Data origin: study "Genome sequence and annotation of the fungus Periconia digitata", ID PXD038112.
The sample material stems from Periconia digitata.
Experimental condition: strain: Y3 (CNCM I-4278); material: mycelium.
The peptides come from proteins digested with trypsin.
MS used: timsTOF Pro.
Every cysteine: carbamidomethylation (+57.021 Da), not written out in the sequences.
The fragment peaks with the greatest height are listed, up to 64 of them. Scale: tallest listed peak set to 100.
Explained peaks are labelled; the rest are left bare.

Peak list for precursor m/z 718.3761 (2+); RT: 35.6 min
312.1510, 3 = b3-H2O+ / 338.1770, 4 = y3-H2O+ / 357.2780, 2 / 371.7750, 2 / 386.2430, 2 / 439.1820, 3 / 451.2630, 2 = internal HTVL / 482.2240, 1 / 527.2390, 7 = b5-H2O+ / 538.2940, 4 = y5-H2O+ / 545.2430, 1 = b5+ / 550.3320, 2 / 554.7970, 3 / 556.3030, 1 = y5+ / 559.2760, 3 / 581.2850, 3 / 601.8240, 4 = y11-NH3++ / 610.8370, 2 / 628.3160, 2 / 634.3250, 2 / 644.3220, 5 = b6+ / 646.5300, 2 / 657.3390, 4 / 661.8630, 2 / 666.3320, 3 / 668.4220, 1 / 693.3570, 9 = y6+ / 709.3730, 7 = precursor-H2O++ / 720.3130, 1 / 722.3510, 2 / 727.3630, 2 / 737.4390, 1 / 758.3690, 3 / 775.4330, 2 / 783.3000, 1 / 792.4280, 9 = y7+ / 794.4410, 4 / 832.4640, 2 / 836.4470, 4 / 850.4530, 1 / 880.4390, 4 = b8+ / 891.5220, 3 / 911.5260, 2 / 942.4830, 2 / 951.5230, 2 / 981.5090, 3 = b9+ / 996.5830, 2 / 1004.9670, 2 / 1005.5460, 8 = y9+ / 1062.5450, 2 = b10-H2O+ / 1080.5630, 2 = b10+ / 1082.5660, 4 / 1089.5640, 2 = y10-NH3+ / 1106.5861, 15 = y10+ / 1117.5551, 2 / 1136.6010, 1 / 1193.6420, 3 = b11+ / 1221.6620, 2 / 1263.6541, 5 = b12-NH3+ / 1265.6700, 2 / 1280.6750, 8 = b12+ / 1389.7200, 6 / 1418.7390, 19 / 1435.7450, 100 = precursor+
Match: DTITNVVHTVLSH 0.99
Elemental formula: C62H102N18O21
Calculated monoisotopic mass: 1434.7467 Da
Precursor mass error: -6.3 ppm
Intensity explained: 65%
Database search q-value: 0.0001
Source protein: Acetyl-CoA carboxylase (PDIGIT_LOCUS14236, A0A9W4UQD9)
Location: 958-970
Species: Periconia digitata
Measured neutral mass: 1434.738 Da
Peptide ends: one end was not made by the enzyme
Order not fixed by the main ion series: D1-I3